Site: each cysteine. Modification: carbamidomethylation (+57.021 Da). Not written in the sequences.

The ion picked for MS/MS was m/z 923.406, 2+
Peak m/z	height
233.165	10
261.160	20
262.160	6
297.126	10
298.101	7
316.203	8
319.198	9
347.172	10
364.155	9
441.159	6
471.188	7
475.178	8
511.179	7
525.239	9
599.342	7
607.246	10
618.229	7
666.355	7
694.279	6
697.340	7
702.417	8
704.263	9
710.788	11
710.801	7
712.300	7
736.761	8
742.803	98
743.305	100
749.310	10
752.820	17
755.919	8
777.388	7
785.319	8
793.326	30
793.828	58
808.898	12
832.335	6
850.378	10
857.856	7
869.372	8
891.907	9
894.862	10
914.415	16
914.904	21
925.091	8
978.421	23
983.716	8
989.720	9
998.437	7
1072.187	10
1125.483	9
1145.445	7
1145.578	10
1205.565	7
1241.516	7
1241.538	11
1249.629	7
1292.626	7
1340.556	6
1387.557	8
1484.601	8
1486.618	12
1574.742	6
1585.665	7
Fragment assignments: 607.246 is y5+, 978.421 is y8+ +EIE, 1125.483 is y9+ +F, 1387.557 is y11+ +M(+15.99)D, 694.279 is y11++, 1484.601 is y12+ +P, 742.803 is y12++, 1585.665 is y13+ +T, 793.326 is y13++, 261.160 is b2+ +LF, 710.801 is y12-CH4SO++, 857.856 is y14-H2O++, 850.378 is b7-H2O+, 233.165 is a2+, 914.904 is precursor-NH3++, 743.305 is y12++ 13C
Proposed peptide: LFTPM(+15.99)DFEIEGNCEK
Reliability: 90%
Competing matches: n/a
Modifications: oxidation on M5; Molecular formula: C80H120N18O28S2; Explained intensity: 45%; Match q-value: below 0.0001; Residues whose order the peaks leave open: L1-F2, M5-D6, E8-E10, G11-K15

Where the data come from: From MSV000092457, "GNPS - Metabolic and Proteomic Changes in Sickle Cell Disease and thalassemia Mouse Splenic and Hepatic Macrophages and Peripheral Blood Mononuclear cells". Taxonomy: Mus musculus. Recorded for this sample: material: spleen macrophages; health: beta-thalassemia; genotype: Hbbth3/+ (heterozygous beta1/beta2 globin deletion). The peptides come from proteins digested with trypsin. MS instrument: timsTOF Pro 2.